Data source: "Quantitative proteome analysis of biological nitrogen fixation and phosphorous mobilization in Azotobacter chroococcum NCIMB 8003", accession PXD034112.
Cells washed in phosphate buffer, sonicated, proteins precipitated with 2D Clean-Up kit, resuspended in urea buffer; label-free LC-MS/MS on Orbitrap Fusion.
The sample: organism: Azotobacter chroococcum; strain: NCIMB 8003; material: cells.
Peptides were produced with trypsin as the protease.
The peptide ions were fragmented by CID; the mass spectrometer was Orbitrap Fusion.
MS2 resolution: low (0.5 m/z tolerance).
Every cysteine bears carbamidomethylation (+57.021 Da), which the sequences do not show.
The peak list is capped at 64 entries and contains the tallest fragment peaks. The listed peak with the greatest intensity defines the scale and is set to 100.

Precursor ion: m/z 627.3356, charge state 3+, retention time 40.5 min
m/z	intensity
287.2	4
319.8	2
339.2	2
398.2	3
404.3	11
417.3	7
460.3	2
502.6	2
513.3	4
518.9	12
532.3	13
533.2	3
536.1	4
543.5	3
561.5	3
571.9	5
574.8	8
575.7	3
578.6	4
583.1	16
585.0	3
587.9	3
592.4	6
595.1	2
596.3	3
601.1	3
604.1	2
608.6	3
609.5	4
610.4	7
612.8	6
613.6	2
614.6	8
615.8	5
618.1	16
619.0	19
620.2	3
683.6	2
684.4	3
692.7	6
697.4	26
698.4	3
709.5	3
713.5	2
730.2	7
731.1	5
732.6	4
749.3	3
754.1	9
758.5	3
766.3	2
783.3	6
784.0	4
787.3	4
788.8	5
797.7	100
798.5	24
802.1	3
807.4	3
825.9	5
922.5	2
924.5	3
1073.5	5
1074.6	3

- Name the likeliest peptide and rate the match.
    TGKPLQLGYDFKDGQGR	high, 99%

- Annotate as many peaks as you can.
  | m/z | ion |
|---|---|
| 287.2 | b3 |
| 404.3 | y7++ |
| 417.3 | y4 |
| 532.3 | y5 |
| 533.2 | y5 isotope |
| 543.5 | y9++ |
| 571.9 | y10++ |
| 574.8 | y15+++ |
| 797.7 | y14++ |
| 807.4 | y7 |
| 922.5 | y8 |
| 1073.5 | b10 |
| 1074.6 | b10 isotope |

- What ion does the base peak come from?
  You are looking at y14++ at m/z 797.7, which corresponds to the last 14 residues (PLQLGYDFKDGQGR), charge 2+.